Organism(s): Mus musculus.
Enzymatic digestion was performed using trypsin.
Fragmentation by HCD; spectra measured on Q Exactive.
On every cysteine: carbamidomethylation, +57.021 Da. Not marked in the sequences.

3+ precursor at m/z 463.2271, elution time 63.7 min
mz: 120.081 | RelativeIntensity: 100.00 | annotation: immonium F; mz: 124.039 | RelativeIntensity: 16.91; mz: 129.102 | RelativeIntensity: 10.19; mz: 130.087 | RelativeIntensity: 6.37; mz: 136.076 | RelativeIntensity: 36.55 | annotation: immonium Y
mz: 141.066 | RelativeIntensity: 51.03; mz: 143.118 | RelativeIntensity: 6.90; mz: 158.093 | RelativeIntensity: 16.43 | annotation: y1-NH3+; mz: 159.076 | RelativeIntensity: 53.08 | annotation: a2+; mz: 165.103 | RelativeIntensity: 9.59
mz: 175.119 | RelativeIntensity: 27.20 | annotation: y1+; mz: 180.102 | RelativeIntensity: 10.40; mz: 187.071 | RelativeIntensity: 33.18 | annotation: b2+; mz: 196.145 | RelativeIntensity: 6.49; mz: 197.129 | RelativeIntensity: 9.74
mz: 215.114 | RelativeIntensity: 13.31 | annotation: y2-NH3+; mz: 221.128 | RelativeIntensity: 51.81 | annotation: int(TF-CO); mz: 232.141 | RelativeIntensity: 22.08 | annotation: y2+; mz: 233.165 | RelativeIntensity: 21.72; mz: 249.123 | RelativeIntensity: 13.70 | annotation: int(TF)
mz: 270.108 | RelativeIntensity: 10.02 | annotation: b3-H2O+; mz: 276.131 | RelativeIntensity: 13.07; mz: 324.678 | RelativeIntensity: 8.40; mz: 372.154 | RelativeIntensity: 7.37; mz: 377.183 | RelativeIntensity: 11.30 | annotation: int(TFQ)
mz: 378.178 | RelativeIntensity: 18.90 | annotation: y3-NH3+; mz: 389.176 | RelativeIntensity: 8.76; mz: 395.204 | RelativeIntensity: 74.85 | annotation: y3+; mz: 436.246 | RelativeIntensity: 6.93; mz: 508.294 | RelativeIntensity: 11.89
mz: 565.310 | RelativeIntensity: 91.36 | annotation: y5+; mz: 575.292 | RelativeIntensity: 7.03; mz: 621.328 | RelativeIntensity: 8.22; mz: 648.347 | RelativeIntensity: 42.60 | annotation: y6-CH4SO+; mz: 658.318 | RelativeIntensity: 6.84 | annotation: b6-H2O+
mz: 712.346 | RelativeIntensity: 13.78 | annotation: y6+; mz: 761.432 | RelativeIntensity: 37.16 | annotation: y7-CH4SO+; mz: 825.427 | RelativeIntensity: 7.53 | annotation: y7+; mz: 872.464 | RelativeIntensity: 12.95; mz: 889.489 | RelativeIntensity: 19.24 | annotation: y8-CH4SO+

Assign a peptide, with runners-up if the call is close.
GETFQLM[+15.9949]GLYGR (very strong, 99%)

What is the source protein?
Major urinary protein 11 (Mup11, P04938), residues 130 to 141 (shared; other genes: 17).

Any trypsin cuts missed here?
There are none.

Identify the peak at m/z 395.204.
m/z 395.204, ion y3+, the last 3 residues (YGR), charge 1+.

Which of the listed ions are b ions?
b2.